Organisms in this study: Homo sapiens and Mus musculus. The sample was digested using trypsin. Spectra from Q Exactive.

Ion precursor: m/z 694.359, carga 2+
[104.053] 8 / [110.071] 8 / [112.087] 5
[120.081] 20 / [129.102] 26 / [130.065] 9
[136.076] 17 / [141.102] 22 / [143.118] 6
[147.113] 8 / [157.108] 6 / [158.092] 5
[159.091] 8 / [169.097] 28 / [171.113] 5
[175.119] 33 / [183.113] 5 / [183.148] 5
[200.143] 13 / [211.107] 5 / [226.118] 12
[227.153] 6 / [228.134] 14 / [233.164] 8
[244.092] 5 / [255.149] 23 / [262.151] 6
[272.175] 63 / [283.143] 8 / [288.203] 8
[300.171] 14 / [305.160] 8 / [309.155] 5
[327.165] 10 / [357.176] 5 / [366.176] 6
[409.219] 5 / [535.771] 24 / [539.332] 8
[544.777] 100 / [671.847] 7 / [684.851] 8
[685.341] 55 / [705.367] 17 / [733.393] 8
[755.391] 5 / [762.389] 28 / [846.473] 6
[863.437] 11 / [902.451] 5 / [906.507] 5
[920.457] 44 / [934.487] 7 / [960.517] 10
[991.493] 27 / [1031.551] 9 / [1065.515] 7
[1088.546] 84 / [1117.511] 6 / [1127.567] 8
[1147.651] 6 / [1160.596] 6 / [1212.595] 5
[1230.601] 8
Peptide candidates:
#1 WLPAGTGPQAFSR | 99%
Modifications: none
Theoretical neutral mass: 1386.7044 Da
Share of listed intensity explained: 60%
Bonds covered: 9 of 12
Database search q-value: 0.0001
Observed mass: 1386.703 Da
Residues whose order the peaks leave open: W1-L2, P8-A10
Explained peaks: imm(R-NH3) at 112.087; imm(F) at 120.081; internal PA-CO at 141.102; y1-H2O at 157.108; y1-NH3 at 158.092; imm(W) at 159.091; internal PA at 169.097; y1 at 175.119; internal PQ at 226.118; y2 at 262.151; a2 at 272.175; b2 at 300.171; internal PAGT at 327.165; y3 at 409.219; y11-H2O^2+ at 535.771; y11^2+ at 544.777; y6 at 705.367; y7 at 762.389; y8 at 863.437; y9-H2O at 902.451; y9 at 920.457; y10 at 991.493; y11 at 1088.546